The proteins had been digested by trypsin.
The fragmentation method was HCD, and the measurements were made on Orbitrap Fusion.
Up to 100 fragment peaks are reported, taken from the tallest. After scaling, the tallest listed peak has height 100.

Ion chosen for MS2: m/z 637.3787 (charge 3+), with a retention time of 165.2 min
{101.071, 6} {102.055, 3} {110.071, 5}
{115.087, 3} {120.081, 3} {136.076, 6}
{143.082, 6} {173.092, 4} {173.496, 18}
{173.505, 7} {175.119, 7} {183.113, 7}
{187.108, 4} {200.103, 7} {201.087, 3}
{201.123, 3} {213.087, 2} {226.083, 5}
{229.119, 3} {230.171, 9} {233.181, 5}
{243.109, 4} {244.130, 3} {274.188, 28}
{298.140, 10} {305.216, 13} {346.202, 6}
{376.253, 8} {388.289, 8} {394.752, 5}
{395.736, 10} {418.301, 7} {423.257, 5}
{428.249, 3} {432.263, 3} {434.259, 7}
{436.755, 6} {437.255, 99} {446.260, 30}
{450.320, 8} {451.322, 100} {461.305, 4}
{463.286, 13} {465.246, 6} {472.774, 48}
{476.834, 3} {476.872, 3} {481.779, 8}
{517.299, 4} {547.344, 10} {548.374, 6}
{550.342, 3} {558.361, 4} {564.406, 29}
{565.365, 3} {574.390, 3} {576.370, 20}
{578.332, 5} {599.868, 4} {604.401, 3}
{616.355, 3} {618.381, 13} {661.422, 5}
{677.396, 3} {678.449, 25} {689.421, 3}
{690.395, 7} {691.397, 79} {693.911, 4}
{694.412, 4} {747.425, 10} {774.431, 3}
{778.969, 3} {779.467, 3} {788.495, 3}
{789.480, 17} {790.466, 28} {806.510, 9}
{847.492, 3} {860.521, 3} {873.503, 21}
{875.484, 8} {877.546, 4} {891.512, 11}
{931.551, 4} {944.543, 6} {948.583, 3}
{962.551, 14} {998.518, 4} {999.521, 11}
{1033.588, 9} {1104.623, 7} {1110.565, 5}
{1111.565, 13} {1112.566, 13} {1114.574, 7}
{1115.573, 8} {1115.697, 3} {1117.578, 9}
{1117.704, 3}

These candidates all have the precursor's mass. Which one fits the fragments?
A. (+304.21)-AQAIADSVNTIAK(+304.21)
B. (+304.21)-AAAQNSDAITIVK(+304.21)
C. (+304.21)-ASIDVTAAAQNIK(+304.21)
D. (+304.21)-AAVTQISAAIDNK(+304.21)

Best fit: C

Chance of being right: 99%
Ion assignments: 101.07 immonium Q; 115.09 int(AA-CO); 143.08 int(AA); 173.09 int(TA); 183.11 int(SI-H2O); 200.10 int(AQ); 201.12 int(SI); 229.12 int(ID); 243.11 int(QN); 244.13 int(TAA); 305.22 whole tag; 376.25 b1; 451.32 y1; 463.29 b2; 548.37 a3; 558.36 b3-H2O; 564.41 y2; 576.37 b3; 661.42 y3-NH3; 678.45 y3; 691.40 b4; 788.50 y4-H2O; 789.48 y4-NH3; 790.47 b5; 806.51 y4; 860.52 y5-NH3; 873.50 b6-H2O; 877.55 y5; 891.51 b6; 931.55 y6-NH3; 944.54 b7-H2O; 948.58 y6; 962.55 b7; 1033.59 b8; 1104.62 b9